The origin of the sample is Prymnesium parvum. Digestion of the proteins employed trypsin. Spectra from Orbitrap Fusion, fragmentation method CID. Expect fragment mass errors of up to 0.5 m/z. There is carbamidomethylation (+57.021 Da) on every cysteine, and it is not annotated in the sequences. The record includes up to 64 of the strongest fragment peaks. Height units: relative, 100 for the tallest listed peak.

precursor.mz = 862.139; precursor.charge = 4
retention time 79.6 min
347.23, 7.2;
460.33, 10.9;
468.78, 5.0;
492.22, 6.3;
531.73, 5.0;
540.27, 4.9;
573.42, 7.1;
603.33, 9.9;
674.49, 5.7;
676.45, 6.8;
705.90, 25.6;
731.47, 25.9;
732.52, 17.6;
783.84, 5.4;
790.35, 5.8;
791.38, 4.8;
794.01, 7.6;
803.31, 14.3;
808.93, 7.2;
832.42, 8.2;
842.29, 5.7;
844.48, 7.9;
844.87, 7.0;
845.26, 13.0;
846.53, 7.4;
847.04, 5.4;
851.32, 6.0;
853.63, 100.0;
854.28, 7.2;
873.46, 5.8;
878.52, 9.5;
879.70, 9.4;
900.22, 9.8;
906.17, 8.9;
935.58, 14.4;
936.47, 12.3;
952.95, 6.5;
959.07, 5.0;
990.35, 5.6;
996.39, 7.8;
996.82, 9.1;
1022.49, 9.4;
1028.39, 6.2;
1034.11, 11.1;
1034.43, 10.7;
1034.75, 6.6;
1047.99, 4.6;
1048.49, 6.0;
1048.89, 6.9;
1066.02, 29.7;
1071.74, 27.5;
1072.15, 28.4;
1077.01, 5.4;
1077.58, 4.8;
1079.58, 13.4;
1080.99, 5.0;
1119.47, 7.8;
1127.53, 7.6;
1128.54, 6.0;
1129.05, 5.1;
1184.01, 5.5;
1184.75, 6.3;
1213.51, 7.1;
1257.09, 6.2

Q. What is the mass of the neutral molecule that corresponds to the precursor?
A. Using (m/z − 1.00728) × 4, the mass is 3444.527 Da.

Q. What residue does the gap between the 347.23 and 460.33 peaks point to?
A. The interval measures 113.10 and matches leucine or isoleucine (L/I), residue mass 113.08.

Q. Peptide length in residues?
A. A total of 33 residues.

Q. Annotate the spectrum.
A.
- 1071.74: b31+++
- 731.47: y7
- 935.58: y9
- 1079.58: y11
- 845.26: y18++
- 1034.11: b30+++ or y30-H2O+++
- 460.33: y4
- 878.52: y8
- 1022.49: y10
- 347.23: y3
- 573.42: y5
- 676.45: y15++
- 790.35: b7
- 674.49: y6
- 1184.01: b22++
- 540.27: y11++
- 1047.99: b18++

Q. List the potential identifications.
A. KEAEGCDCLQGFNM(+15.99)THSLGGGTGSGM(+15.99)GTLLISK
Confidence: very strong